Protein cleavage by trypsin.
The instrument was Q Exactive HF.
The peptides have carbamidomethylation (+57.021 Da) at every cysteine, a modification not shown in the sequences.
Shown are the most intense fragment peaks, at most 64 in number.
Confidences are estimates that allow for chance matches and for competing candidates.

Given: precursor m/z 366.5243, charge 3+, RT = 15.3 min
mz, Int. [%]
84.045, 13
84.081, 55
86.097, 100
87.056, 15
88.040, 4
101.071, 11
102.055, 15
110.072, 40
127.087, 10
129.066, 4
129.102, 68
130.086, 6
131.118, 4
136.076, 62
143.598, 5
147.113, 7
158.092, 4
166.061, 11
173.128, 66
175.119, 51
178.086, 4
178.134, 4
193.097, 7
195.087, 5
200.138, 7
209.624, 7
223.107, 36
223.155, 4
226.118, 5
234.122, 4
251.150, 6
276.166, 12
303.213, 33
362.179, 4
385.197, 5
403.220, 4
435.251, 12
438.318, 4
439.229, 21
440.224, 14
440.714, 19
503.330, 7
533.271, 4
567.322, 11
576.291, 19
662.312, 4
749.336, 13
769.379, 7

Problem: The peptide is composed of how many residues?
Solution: Its length is 9 residues.

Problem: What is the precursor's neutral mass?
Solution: By the relation M = (m/z − 1.00728) × 3, M is 1096.551 Da.

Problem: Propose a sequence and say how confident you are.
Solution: SLQSDKYTR
Reliability: confident, 98%

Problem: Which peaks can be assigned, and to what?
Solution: 175.119 -> y1; 276.166 -> y2; 439.229 -> y3; 567.322 -> y4; 769.379 -> y6; 385.197 -> y6 2+; 158.092 -> y1-NH3; 440.224 -> y7-H2O 2+; 440.714 -> y7-NH3 2+; 173.128 -> a2; 84.045 -> imm Q-NH3; 84.081 -> imm K-NH3; 86.097 -> imm L/I; 88.040 -> imm D; 101.071 -> imm Q; 136.076 -> imm Y